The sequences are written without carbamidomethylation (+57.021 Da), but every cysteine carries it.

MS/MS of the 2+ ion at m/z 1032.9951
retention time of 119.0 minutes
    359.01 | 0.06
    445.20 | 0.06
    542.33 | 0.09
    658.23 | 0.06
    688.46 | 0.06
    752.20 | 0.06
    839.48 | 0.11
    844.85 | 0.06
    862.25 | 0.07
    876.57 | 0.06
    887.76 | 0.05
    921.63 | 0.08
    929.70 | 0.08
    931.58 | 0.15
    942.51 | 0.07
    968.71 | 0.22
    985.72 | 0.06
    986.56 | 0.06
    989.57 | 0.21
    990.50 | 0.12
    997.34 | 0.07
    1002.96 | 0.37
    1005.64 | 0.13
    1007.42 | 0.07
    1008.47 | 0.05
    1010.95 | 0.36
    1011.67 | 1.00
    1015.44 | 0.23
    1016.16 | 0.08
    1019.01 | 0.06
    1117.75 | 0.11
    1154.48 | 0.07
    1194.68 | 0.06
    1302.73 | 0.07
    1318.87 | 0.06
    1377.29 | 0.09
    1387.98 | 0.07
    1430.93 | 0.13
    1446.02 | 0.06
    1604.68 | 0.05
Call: NDAYK[Carbamyl]QEELDQIVDDVK
Confidence in the match: 20%
Close rivals: [Carbamyl]-NDAYKQEELDQIVDDVK 15%; anything else 65%
Too few site-determining ions to place the modification firmly.
Measured neutral mass: 2063.976 Da
Annotated peaks (best match): y6 688.46, y8 931.58, y11 1302.73, y12 1430.93, b9-NH3 1117.75

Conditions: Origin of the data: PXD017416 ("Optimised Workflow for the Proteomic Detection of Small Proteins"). The sample was obtained from Bacillus subtilis subsp. subtilis str. 168. Experimental condition: strain: 168 trp+; material: cells; extract: Lys-C digest; method: LTQ Orbitrap Elite, CID. Precursors were fragmented using CID. Fragment masses are of low resolution, good to about 0.5 m/z.